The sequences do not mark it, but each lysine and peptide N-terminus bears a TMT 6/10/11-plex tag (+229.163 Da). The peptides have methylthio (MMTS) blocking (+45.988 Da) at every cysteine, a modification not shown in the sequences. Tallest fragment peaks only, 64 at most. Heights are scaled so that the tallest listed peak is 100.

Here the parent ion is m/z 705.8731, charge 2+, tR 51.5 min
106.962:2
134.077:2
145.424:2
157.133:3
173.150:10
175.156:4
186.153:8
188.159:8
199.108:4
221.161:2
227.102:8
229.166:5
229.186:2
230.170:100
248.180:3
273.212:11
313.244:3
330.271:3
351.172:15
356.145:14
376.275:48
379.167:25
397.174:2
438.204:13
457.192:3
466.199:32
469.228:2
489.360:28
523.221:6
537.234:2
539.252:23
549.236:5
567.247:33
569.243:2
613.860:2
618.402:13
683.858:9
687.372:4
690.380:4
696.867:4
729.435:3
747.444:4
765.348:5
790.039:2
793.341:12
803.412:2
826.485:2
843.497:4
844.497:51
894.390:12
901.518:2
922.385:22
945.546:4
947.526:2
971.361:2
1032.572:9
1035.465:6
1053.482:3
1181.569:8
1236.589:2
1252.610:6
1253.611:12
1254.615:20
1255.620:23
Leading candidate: CSTPEEIK
Probability: 99%
Also possible: none
Chemical formula: C54[13C]8H105N11[15N]2O19S2
Calculated mass: 1409.7300 Da
Precursor mass error: +1.2 ppm
Bond coverage: 7 of 7
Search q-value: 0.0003
Order taken from the database: none
Annotated peaks:
* 199.108 = int TP
* 227.102 = int PE
* 230.170 = cleaved tag
* 351.172 = a1
* 356.145 = int PEE
* 376.275 = y1
* 379.167 = b1
* 438.204 = a2
* 457.192 = int TPEE
* 466.199 = b2
* 469.228 = int PEEI
* 489.360 = y2
* 539.252 = a3
* 549.236 = b3-H2O
* 567.247 = b3
* 618.402 = y3
* 696.867 = parent-H2O++
* 729.435 = y4-H2O
* 747.444 = y4
* 765.348 = a5
* 793.341 = b5
* 826.485 = y5-H2O
* 844.497 = y5
* 894.390 = a6
* 922.385 = b6
* 945.546 = y6
* 1032.572 = y7
* 1035.465 = b7

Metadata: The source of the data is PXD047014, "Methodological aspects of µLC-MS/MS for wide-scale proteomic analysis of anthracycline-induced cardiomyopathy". Sample species: Oryctolagus cuniculus. Protease used: trypsin. Instrument: Q Exactive (fragmentation by HCD).